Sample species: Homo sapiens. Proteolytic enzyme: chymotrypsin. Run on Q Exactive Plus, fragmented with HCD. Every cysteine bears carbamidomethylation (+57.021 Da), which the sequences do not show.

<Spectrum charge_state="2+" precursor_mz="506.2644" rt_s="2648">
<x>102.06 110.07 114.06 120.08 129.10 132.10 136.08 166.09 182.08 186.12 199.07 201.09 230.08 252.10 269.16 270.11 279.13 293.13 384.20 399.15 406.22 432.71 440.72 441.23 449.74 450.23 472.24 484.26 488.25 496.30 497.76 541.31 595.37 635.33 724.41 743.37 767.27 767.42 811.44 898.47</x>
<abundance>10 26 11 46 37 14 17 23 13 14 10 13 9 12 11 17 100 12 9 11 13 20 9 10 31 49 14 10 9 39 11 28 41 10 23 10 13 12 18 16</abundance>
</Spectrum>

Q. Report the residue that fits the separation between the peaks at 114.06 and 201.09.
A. A residue mass of 87.03, that of serine (S), matches the observed gap of 87.03.

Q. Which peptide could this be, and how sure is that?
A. (+42.01)-ASSEVARHL
Match confidence: 0.99

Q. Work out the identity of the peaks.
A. imm E (102.06); imm H (110.07); b1 (114.06); y1 (132.10); b2 (201.09); y2 (269.16); b3-H2O (270.11); b4-H2O (399.15); y7++ (406.22); b8++ (440.72); y8-NH3++ (441.23); y8++ (449.74); y4 (496.30); y5 (595.37); y6 (724.41); b7 (743.37); y7 (811.44); y8 (898.47)

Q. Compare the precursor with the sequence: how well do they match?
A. By calculation the m/z is 506.2645, which means an error of -0.3 ppm.

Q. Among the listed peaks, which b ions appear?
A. b1, b2, b7 and b8.